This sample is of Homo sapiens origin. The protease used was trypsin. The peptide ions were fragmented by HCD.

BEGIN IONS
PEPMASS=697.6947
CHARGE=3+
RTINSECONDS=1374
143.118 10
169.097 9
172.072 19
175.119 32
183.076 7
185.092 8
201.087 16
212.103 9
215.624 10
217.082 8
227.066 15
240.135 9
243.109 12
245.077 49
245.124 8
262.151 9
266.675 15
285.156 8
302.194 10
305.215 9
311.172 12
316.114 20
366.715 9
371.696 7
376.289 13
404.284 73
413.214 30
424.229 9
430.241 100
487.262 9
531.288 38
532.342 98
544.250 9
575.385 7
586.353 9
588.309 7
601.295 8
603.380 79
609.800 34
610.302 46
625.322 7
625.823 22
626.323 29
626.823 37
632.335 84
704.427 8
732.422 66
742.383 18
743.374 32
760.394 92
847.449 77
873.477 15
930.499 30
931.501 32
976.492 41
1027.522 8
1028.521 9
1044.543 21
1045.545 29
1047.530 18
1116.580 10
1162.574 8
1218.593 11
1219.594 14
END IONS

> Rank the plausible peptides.
[+304.2071]-VQAEDEANGLQTTPASR (prob. 99%)

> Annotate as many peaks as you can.
- internal PA, 169.097
- internal NG, 172.072
- y1, 175.119
- internal AE-H2O, 183.076
- internal AE, 201.087
- y4²⁺, 215.624
- internal ED-CO, 217.082
- internal ED-H2O, 227.066
- internal ANG, 243.109
- internal ED, 245.077
- y2-NH3, 245.124
- y2, 262.151
- internal NGL, 285.156
- whole tag, 305.215
- internal AED, 316.114
- y7-H2O²⁺, 371.696
- a1, 376.289
- b1, 404.284
- y4-NH3, 413.214
- y4, 430.241
- y5, 531.288
- b2, 532.342
- a3, 575.385
- b3-NH3, 586.353
- b3, 603.380
- y6, 632.335
- a4, 704.427
- b4, 732.422
- y7-H2O, 742.383
- y7-NH3, 743.374
- y7, 760.394
- b5, 847.449
- y8, 873.477
- y9, 930.499
- y9+i, 931.501
- b6, 976.492
- y10-NH3, 1027.522
- y10-NH3+i, 1028.521
- y10, 1044.543
- b7, 1047.530
- b9, 1218.593
- b9+i, 1219.594

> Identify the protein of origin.
CAP-Gly domain-containing linker protein 1 (CLIP1, P30622), residues 128 to 144.